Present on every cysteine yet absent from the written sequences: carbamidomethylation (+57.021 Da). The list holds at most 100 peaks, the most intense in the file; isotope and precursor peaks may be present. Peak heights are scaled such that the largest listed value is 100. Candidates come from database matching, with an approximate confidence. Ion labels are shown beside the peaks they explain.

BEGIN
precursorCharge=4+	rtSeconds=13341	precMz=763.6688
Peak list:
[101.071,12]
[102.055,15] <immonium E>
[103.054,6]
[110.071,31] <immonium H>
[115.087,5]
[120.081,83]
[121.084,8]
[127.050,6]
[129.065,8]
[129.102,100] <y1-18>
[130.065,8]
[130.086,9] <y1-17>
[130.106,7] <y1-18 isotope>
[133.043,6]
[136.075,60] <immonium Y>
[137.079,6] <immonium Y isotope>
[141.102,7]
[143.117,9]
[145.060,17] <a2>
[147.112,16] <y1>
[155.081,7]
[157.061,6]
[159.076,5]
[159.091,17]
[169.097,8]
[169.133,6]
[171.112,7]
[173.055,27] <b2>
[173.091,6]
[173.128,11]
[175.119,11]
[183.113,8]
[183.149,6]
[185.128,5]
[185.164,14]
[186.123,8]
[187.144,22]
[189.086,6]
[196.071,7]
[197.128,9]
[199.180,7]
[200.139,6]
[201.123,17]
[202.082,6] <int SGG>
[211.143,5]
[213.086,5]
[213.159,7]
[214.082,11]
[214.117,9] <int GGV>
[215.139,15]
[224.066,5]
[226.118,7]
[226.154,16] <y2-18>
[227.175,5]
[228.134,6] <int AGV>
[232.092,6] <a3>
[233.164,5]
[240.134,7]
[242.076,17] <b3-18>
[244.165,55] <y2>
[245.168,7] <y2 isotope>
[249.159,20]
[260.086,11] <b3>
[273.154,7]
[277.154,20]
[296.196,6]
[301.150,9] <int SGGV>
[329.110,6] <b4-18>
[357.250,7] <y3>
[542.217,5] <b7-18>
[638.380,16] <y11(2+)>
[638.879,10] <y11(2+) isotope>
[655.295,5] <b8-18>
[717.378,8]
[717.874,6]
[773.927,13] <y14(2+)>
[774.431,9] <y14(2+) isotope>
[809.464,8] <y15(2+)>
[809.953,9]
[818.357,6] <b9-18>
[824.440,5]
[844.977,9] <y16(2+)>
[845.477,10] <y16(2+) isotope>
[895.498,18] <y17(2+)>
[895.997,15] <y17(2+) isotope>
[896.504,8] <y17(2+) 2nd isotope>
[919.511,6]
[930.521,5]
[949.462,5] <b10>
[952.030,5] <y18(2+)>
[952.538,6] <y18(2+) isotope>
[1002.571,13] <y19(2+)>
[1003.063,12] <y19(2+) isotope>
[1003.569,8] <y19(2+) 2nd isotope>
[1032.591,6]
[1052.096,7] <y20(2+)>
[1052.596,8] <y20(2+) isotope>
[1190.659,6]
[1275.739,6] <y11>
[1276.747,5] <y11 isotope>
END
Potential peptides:
* DGSSGGVIYLVTITAAGVDHRVILGNELPK, 99%
Modifications: none | Formula: C135H223N37O43 | Error: +2.0 ppm | Explained intensity: 55% | Neutral mass: 3050.646 Da

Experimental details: Origin (species): Homo sapiens. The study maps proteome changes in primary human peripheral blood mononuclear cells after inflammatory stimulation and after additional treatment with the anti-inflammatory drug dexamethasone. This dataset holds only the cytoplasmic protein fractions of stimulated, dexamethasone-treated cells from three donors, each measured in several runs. Conditions of this sample: material: peripheral blood mononuclear cells; treatment: inflammatory stimulation plus dexamethasone; extract: cytoplasmic proteins. The digest was prepared with trypsin. Fragmented using HCD.